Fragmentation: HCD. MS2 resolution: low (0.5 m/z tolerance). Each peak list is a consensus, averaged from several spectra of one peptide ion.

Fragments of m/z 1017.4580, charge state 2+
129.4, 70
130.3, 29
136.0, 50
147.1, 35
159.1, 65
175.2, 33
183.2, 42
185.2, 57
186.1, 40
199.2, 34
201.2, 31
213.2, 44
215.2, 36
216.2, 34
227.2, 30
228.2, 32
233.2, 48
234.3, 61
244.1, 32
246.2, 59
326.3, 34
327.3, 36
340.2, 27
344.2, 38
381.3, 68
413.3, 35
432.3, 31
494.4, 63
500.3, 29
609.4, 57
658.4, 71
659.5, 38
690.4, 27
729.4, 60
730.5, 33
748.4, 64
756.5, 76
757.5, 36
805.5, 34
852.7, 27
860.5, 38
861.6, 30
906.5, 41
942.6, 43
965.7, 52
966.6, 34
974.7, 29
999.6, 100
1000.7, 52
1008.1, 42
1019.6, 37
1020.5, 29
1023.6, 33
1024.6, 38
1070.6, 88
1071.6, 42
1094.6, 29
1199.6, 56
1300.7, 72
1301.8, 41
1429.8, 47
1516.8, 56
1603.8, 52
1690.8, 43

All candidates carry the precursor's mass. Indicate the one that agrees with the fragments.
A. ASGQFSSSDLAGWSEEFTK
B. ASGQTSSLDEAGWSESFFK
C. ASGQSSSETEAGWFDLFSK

It's C: ASGQSSSETEAGWFDLFSK. b and y ions matched to peaks: 5 for A, 5 for B and 18 for C.

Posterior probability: 99%
Assignments: y1 (147.1), y2 (234.3), b4-H2O (326.3), b4 (344.2), y3 (381.3), b5-H2O (413.3), y4 (494.4), b6-H2O (500.3), y5 (609.4), y6 (756.5), y6 isotope (757.5), y7 (942.6), y8 (999.6), y8 isotope (1000.7), y9 (1070.6), y9 isotope (1071.6), y10 (1199.6), y11 (1300.7), y11 isotope (1301.8), y12 (1429.8), y13 (1516.8), y14 (1603.8), y15 (1690.8)